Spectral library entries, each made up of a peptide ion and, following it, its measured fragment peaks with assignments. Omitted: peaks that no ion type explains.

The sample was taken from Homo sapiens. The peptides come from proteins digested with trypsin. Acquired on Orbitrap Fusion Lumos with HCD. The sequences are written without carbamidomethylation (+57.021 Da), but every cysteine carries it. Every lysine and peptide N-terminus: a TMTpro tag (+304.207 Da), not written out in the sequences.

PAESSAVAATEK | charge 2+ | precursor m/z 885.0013
* 946.516 (9999) (b(7))
* 823.485 (8905) (y(5))
* 1017.553 (7401) (b(8))
* 847.448 (6874) (b(6))
* 602.347 (5559) (b(3))
* 752.448 (5534) (y(4))
* 451.320 (5522) (y(1))
* 1088.590 (5382) (b(9))
* 681.411 (5078) (y(3))
* 1167.653 (4551) (y(9))
* 305.214 (3797) (tag ion)
* 875.996 (3501) (precursor-H2O(2+))
* 922.552 (3476) (y(6))
* 473.305 (3400) (b(2))
* 580.363 (3205) (y(2))
* 776.411 (2964) (b(5))
* 1080.620 (2843) (y(8))
* 993.590 (2705) (y(7))
* 689.379 (2418) (b(4))
* 1318.680 (2352) (b(11))
* 1189.636 (2265) (b(10))
* 1296.695 (1872) (y(10))
* 574.352 (1252) (a(3))
* 1300.671 (1210) (b(11)-H2O)
Match confidence: 0.99

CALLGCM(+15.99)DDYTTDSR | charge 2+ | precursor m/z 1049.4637
* 262.151 (9999) (y(2))
* 1017.465 (9344) (precursor-CH4SO(2+))
* 742.337 (5669) (y(6))
* 649.368 (3956) (b(3))
* 465.246 (3085) (b(1))
* 857.364 (3023) (y(7))
* 762.449 (3011) (b(4))
* 536.283 (2626) (b(2))
* 1272.480 (2284) (y(11)-CH4SO)
* 1385.563 (1938) (y(12)-CH4SO)
* 1292.595 (1455) (b(9)-CH4SO)
* 1569.689 (1436) (y(14)-CH4SO)
* 819.473 (997) (b(5))
* 1772.781 (932) (b(13)-CH4SO)
* 175.119 (924) (y(1))
* 972.389 (922) (y(8))
* 1356.593 (880) (b(9))
* 305.215 (800) (tag ion)
* 1449.568 (780) (y(12))
* 1336.476 (736) (y(11))
Match confidence: 0.99

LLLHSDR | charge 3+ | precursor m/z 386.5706
* 418.299 (9999) (b(1))
* 110.072 (6616) (immonium H)
* 175.119 (5380) (y(1))
* 377.178 (5229) (y(3))
* 531.383 (4702) (b(2))
* 514.237 (4521) (y(4))
* 390.304 (2610) (a(1))
* 257.622 (2433) (y(4)(2+))
* 305.215 (2164) (tag ion)
* 627.320 (1672) (y(5))
* 225.098 (1084) (int. HS)
* 740.404 (1083) (y(6))
* 644.466 (908) (b(3))
* 251.150 (861) (int. LH)
* 497.210 (821) (y(4)-NH3)
* 158.093 (799) (y(1)-NH3)
* 503.388 (699) (a(2))
* 290.146 (668) (y(2))
* 273.119 (612) (y(2)-NH3)
* 496.226 (591) (y(4)-H2O)
* 360.151 (554) (y(3)-NH3)
* 248.617 (552) (y(4)-H2O(2+))
* 340.125 (442) (int. HSD)
* 203.066 (293) (int. SD)
* 359.167 (263) (y(3)-H2O)
* 223.155 (252) (int. LH-CO)
Match confidence: 0.99

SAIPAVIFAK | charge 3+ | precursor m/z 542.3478
* 576.368 (9999) (b(3))
* 744.458 (7680) (b(5))
* 522.357 (6386) (y(2))
* 669.426 (6064) (y(3))
* 843.526 (5209) (b(6))
* 451.320 (4973) (y(1))
* 463.284 (1944) (b(2))
* 120.081 (1899) (immonium F)
* 782.510 (1391) (y(4))
* 169.097 (1068) (int. PA)
* 268.165 (995) (int. PAV)
* 233.165 (749) (int. IF-CO)
* 956.611 (724) (b(7))
* 548.373 (695) (a(3))
* 815.532 (544) (a(6))
* 191.118 (518) (int. FA-CO)
* 141.102 (441) (int. PA-CO)
* 716.463 (428) (a(5))
* 261.160 (420) (int. IF)
* 305.214 (363) (tag ion)
* 392.247 (334) (b(1))
* 219.112 (272) (int. FA)
* 673.421 (193) (b(4))
Match confidence: 0.99